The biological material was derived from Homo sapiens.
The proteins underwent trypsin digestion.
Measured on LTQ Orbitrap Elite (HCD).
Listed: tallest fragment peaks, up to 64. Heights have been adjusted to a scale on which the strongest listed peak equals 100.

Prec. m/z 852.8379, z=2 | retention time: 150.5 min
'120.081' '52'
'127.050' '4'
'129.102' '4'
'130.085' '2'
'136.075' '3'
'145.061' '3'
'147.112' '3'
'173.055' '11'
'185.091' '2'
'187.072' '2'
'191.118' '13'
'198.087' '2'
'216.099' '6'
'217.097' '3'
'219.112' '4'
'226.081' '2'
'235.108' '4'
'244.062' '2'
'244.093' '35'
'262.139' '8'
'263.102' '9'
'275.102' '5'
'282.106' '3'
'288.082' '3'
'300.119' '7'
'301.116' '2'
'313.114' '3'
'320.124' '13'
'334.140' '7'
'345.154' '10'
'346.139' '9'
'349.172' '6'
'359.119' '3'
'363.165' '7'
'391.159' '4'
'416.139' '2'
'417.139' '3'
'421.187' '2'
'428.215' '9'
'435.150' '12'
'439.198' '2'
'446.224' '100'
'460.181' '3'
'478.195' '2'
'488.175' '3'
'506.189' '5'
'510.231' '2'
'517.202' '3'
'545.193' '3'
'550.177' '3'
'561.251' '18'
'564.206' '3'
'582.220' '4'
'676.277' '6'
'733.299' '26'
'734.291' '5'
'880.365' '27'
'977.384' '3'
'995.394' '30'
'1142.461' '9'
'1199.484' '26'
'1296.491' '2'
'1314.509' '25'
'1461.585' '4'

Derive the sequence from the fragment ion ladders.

The precursor is at m/z 852.8379, its charge is 2+, and its neutral mass is 1703.661 Da.

y-ion ladder, read starting at the C-terminus, from H2O plus a proton (19.018):
y1 147.112: +128.094 = K
y2 262.139: +115.027 = D
y3 349.172: +87.033 = S
y4 446.224: +97.052 = P
y5 561.251: +115.027 = D
y6 676.277: +115.026 = D
y7 733.299: +57.022 = G
y8 880.365: +147.066 = F
y9 995.394: +115.029 = D
y10 1142.461: +147.067 = F
y11 1199.484: +57.023 = G
y12 1314.509: +115.025 = D
y13 1461.585: +147.076 = F
The gap from the last y ion to the whole peptide (MH+) is 243.08, which corresponds to a gap that may be D + Q, or E + N, or G + W (this step gives no order)

The b ions, taken from the N-terminus, build up from a proton (1.007):
b2 173.055: +172.048 = a gap that may be D + G (this step gives no order)
b3 244.093: +71.038 = A
b4 391.159: +147.066 = F
b5 506.189: +115.030 = D

Reading, N- to C-terminus: {172.048}AFDGFDFGDDPSDK (unresolved stretches are given as masses).

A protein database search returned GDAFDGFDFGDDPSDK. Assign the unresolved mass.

Gap 172.048 -> GD (172.048)
The peptide's calculated mass is 1703.659 Da.

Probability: 0.99
Peak annotations:
147.112	y1
262.139	y2
349.172	y3
446.224	y4
561.251	y5
676.277	y6
733.299	y7
880.365	y8
995.394	y9
1142.461	y10
1199.484	y11
1314.509	y12
1461.585	y13
173.055	b2
244.093	b3
391.159	b4
506.189	b5
129.102	y1-H2O
130.085	y1-NH3
428.215	y4-H2O
977.384	y9-H2O
1296.491	y12-H2O
226.081	b3-H2O
488.175	b5-H2O
545.193	b6-H2O
145.061	a2
216.099	a3
363.165	a4
478.195	a5
185.091	int. PS
187.072	int. DA
191.118	int. AF-CO
219.112	int. AF
235.108	int. FD-CO
263.102	int. FD
282.106	int. DPS-H2O
288.082	int. GDD
300.119	int. DPS
320.124	int. FDG
334.140	int. DAF
435.150	int. DGFD
120.081	immonium F